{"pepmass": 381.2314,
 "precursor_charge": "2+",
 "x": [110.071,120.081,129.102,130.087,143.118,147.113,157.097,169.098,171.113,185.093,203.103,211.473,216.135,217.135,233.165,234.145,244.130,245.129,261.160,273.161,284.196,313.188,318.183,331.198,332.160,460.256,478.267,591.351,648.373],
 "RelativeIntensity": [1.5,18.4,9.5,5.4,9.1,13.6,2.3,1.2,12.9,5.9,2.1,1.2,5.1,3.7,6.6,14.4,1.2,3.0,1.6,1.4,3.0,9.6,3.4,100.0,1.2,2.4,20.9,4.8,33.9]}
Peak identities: 120.081 [F immonium]; 129.102 [y(1)-H2O]; 130.087 [y(1)-NH3]; 143.118 [a(2)]; 147.113 [y(1)]; 157.097 [PS-CO internal]; 171.113 [b(2)]; 185.093 [PS internal]; 216.135 [y(2)-H2O]; 217.135 [FP-CO internal]; 233.165 [LF-CO internal]; 234.145 [y(2)]; 245.129 [FP internal]; 261.160 [LF internal]; 284.196 [b(3)]; 313.188 [y(3)-H2O]; 318.183 [GLF internal]; 331.198 [y(3)]; 332.160 [FPS internal]; 460.256 [y(4)-H2O]; 478.267 [y(4)]; 591.351 [y(5)]; 648.373 [y(6)]
Putative IDs:
1) LGLFPSK 99%
Calculated monoisotopic mass: 760.4483 Da; Precursor error: -0.1 ppm; Share of listed intensity explained: 97%; Bond coverage: 6 of 6; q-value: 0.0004; Species: Bacillus subtilis; Stretches of unproven order: none

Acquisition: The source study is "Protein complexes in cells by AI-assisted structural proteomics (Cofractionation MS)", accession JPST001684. Sample organism: Bacillus subtilis subsp. subtilis str. 168. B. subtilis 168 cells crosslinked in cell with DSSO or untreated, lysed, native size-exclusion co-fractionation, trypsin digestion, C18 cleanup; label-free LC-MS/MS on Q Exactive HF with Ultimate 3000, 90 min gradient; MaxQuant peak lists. Sample conditions: strain: 168. The digesting enzyme was trypsin.